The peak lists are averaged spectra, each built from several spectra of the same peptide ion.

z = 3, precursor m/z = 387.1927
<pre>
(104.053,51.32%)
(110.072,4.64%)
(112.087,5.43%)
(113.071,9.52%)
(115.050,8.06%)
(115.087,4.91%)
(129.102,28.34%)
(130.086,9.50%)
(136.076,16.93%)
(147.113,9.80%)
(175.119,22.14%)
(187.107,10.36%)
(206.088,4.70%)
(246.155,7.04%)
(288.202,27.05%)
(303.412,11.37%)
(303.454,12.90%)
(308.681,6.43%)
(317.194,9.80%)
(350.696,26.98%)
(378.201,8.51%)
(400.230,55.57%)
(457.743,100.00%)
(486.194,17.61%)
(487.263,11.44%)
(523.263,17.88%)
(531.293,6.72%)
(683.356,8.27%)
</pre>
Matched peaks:
175.12  y1 +R
487.26  y4 +PQS
350.70  y6^2+ +GR
400.23  y7^2+ +V
457.74  y8^2+ +D
523.26  y9^2+ +M
115.05  b2 +GG
683.36  y6-NH3
104.05  imm M
112.09  imm R-NH3
Sequence: GGMDVGRPQSR, almost certain, 99%
PTMs: none
Monoisotopic mass: 1158.5564 Da
Intensity explained: 60%
Bonds covered: 6 of 10
Stretches of unproven order: G6-R7, P8-S10

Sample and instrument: The biological source of the sample is Escherichia coli. Fragmented by HCD.